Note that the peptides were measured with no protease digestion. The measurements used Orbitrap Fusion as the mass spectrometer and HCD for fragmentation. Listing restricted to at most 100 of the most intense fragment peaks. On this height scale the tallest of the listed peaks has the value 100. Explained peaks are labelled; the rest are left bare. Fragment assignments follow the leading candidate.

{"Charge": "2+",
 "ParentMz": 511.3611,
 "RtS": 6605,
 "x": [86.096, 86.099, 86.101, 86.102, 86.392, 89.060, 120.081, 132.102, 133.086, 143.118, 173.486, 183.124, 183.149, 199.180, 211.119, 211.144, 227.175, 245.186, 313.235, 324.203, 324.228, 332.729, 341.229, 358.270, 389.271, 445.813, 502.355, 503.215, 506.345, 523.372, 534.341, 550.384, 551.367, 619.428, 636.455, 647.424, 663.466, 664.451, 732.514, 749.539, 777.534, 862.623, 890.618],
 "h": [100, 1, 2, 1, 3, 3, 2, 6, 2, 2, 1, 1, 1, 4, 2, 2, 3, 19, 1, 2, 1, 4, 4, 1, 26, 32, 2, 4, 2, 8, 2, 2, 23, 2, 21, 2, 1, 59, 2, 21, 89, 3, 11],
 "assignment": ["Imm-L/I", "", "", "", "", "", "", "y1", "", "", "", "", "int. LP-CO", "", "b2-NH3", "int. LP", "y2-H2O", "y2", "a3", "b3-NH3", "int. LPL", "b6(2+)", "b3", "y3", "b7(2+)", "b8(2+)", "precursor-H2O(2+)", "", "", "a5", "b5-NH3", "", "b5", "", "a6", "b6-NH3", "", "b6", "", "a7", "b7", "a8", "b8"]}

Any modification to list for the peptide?
None to report.

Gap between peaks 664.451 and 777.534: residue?
It works out to 113.083, which fits leucine or isoleucine (L/I) (residue mass 113.084).

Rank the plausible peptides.
RALPLLLLL
P(correct): 0.90
Not ruled out: ALRPLLLLL 0.10